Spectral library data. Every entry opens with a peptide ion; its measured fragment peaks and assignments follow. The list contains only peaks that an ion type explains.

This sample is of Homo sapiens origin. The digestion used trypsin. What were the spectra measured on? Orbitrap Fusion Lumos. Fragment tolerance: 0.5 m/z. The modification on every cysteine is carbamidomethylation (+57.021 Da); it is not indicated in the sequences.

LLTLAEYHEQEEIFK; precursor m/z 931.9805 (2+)
m_z: 1637.9, relInt: 167, assignment: y13 13C
m_z: 1636.9, relInt: 271, assignment: y13
m_z: 1571.0, relInt: 199, assignment: b13 13C
m_z: 1569.9, relInt: 177, assignment: b13
m_z: 1535.8, relInt: 141, assignment: y12
m_z: 1457.7, relInt: 207, assignment: b12 13C
m_z: 1456.8, relInt: 471, assignment: b12
m_z: 1423.7, relInt: 466, assignment: y11 13C
m_z: 1422.7, relInt: 510, assignment: y11
m_z: 1352.7, relInt: 249, assignment: y10 13C
m_z: 1351.8, relInt: 509, assignment: y10
m_z: 1327.9, relInt: 283, assignment: b11
m_z: 1223.7, relInt: 254, assignment: y9 13C
m_z: 1222.6, relInt: 583, assignment: y9
m_z: 1070.6, relInt: 220, assignment: b9
m_z: 1060.7, relInt: 327, assignment: y8 13C
m_z: 1059.6, relInt: 803, assignment: y8
m_z: 923.6, relInt: 404, assignment: y7 13C
m_z: 922.6, relInt: 569, assignment: y7
m_z: 875.6, relInt: 202, assignment: y14^2
m_z: 818.9, relInt: 323, assignment: y13^2
m_z: 793.5, relInt: 387, assignment: y6
m_z: 712.1, relInt: 545, assignment: y11^2
m_z: 623.4, relInt: 254, assignment: b6-18
m_z: 536.4, relInt: 255, assignment: y4
m_z: 423.3, relInt: 160, assignment: b4-18
m_z: 407.3, relInt: 194, assignment: y3
m_z: 328.3, relInt: 678, assignment: b3
m_z: 310.2, relInt: 999, assignment: b3-18
m_z: 294.3, relInt: 821, assignment: y2
m_z: 227.2, relInt: 629, assignment: b2
m_z: 199.3, relInt: 567, assignment: a2
ID confidence: 99%

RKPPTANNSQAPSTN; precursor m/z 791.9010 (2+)
m_z: 1299.7, relInt: 80, assignment: y13 13C
m_z: 1298.7, relInt: 118, assignment: y13
m_z: 1166.7, relInt: 551, assignment: b11 13C
m_z: 1165.7, relInt: 999, assignment: b11
m_z: 1095.7, relInt: 142, assignment: b10 13C
m_z: 1094.7, relInt: 294, assignment: b10
m_z: 967.6, relInt: 30, assignment: b9 13C
m_z: 966.6, relInt: 65, assignment: b9
m_z: 879.6, relInt: 62, assignment: b8
m_z: 851.8, relInt: 24, assignment: a8
m_z: 783.3, relInt: 281, assignment: prec-18^2
m_z: 489.5, relInt: 178, assignment: y5
m_z: 472.5, relInt: 39, assignment: y5-17
m_z: 418.6, relInt: 655, assignment: y4
m_z: 400.4, relInt: 54, assignment: y4-18
m_z: 382.4, relInt: 62, assignment: b3
m_z: 321.5, relInt: 52, assignment: y3
m_z: 285.6, relInt: 208, assignment: b2
m_z: 268.6, relInt: 155, assignment: b2-17
m_z: 234.4, relInt: 149, assignment: y2
m_z: 216.5, relInt: 64, assignment: y2-18
m_z: 133.4, relInt: 36, assignment: y1
ID confidence: 99%